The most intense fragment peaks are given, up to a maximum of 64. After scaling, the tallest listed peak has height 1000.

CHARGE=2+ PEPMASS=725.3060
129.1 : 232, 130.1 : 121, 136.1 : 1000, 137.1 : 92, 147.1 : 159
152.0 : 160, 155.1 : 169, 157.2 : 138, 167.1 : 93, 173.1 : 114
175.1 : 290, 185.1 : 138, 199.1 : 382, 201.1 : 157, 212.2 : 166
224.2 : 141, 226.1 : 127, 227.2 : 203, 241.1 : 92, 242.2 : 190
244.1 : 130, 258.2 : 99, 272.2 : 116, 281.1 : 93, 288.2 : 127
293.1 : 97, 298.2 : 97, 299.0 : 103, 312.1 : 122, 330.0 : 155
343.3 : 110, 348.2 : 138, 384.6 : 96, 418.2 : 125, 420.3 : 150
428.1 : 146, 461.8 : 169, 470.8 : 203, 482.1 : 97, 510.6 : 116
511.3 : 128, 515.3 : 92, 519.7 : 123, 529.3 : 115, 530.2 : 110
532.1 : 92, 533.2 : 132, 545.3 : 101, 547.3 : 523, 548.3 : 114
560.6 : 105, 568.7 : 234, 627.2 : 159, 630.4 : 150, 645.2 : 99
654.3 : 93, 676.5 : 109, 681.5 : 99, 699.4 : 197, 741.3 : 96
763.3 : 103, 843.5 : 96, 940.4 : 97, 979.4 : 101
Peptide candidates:
1. IIS[Phospho]PGSST[Phospho]PSSTR [0.20]
2. IIS[Phospho]PGSSTPSST[Phospho]R [0.15]
3. IISPGS[Phospho]ST[Phospho]PSSTR [0.10]
4. IISPGSS[Phospho]T[Phospho]PSSTR [0.05]
Localization is not certain.
Explained peaks (first sequence): y1-H2O 157.2, y1 175.1, a2 199.1, b2 227.2, y2-H2O 258.2, y5 547.3, y6-H3PO4 630.4, p-H3PO4++ 676.5

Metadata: In terms of species, the sample is from Mus musculus. The instrument used was Orbitrap Fusion Lumos. Fragment tolerance: 0.5 m/z.